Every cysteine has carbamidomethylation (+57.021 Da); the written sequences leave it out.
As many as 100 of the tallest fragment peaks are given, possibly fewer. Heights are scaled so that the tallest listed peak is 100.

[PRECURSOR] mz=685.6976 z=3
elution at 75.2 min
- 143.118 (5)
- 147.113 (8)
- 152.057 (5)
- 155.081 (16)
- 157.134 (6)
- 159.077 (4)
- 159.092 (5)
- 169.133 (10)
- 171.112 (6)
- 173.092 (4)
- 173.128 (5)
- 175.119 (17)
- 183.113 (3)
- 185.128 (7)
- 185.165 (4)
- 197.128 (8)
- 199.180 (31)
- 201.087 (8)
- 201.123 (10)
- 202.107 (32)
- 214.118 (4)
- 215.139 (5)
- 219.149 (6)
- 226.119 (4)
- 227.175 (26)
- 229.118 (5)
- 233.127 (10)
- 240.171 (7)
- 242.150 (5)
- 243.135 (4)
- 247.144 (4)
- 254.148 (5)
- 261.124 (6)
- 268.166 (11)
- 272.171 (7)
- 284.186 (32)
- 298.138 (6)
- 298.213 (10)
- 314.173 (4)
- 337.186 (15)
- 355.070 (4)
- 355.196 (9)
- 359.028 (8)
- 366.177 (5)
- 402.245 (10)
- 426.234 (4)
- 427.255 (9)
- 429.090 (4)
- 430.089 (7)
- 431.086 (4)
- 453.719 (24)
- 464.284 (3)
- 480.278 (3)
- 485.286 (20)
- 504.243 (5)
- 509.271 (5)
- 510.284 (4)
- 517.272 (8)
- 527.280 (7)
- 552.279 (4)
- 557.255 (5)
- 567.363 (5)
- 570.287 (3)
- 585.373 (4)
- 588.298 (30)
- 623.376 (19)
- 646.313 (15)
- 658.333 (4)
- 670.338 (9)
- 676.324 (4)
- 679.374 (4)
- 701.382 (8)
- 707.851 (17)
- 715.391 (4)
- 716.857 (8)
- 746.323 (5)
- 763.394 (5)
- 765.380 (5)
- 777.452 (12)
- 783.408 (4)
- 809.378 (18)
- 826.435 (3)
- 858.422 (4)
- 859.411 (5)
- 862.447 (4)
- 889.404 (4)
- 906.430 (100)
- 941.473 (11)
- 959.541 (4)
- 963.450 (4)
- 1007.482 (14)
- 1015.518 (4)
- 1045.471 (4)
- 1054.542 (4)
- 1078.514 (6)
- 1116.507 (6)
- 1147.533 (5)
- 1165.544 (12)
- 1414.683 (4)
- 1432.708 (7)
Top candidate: LLAEPVPGISATPYEDNLR
Estimated confidence: 0.99
Not ruled out: nothing close
Modified residues: none
Molecular formula: C92H147N23O30
Precursor mass error: +1.2 ppm
Backbone bonds with an ion: 14 of 18
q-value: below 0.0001
Protein: E2 ubiquitin-conjugating enzyme (Esi_0007_0052, D8LS01)
Protein positions: 17-35
Organism: Ectocarpus siliculosus
Neutral mass: 2054.071 Da
Peaks accounted for: 143.12 [internal GI-CO] | 155.08 [internal PG] | 157.13 [internal LA-CO] | 159.08 [internal SA] | 169.13 [internal PV-CO] | 171.11 [internal GI] | 173.09 [internal AT] | 173.13 [internal IS-CO] | 175.12 [y1] | 183.11 [internal IS-H2O] | 185.13 [internal LA] | 197.13 [internal PV] | 199.18 [a2] | 201.09 [internal AE] | 201.12 [internal IS] | 227.18 [b2] | 233.13 [internal PY-CO] | 254.15 [internal VPG] | 261.12 [internal PY] | 268.17 [internal PGI] | 298.14 [internal AEP] | 298.21 [b3] | 314.17 [internal LAE] | 355.20 [internal PGIS] | 402.25 [y3] | 426.23 [internal PGISA] | 427.26 [b4] | 453.72 [y7++] | 464.28 [internal PVPGI] | 504.24 [y8++] | 517.27 [y4] | 527.28 [internal PGISAT] | 623.38 [b6] | 646.31 [y5] | 707.85 [y13-H2O++] | 716.86 [y13++] | 777.45 [b8] | 809.38 [y6] | 889.40 [y7-NH3] | 906.43 [y7] | 1007.48 [y8] | 1078.51 [y9] | 1147.53 [y10-H2O] | 1165.54 [y10] | 1414.68 [y13-H2O] | 1432.71 [y13]

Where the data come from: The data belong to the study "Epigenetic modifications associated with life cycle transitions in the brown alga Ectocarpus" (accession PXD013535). Sampled organism(s): Ectocarpus siliculosus. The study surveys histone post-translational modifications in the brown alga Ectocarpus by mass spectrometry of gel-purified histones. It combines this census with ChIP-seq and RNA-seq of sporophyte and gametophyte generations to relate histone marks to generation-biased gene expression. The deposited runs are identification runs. Sample details: strain: Ec32; material: histones from isolated nuclei; extract: acid-extracted histones, SDS-PAGE gel band, protease digest. Proteins were subjected to digestion with trypsin. Fragmentation by HCD; spectra measured on Q Exactive HF-X.